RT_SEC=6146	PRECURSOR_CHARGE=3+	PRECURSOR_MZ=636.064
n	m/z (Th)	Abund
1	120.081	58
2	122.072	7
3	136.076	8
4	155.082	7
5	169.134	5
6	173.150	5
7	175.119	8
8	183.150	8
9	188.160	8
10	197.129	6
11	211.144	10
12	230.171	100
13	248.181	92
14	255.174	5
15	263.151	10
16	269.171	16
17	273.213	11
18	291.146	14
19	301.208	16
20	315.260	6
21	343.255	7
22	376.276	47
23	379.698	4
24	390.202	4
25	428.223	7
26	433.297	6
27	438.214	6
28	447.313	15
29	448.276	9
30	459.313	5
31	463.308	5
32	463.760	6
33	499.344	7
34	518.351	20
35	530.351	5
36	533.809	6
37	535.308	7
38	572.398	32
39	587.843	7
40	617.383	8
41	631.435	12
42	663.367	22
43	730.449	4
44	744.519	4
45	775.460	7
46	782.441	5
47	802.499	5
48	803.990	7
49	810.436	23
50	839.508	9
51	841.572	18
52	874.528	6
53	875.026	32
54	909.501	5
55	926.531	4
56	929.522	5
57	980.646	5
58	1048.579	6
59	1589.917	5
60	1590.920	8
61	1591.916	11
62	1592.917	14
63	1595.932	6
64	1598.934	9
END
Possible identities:
- [TMT6plex]-AFSQFVRPLIAAK[TMT6plex] (confidence 99%)
Monoisotopic mass: 1905.1606 Da
Matched intensity: 46%
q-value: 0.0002
Source protein: Chromodomain-helicase-DNA-binding protein 4 (Chd4, Q6PDQ2)
Protein positions: 173-185
Observed mass: 1905.170 Da
Order taken from the database: none
Annotated peaks:
376.276  y1
447.313  y2
518.351  y3
631.435  y4
744.519  y5
841.572  y6
499.344  y7++
301.208  b1
448.276  b2
535.308  b3
663.367  b4
810.436  b5
909.501  b6
980.646  y7-NH3
1048.579  b7-NH3
273.213  a1
782.441  a5
120.081  imm. F
230.171  intact tag

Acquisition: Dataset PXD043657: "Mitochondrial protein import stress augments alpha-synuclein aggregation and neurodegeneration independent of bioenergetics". Sample source (organism): Mus musculus. Sample conditions: material: spinal cord, Triton X-100 insoluble fraction; extract: 0.5% Triton X-100 insoluble fraction. The proteins had been digested by trypsin. The data come from Orbitrap Fusion Lumos.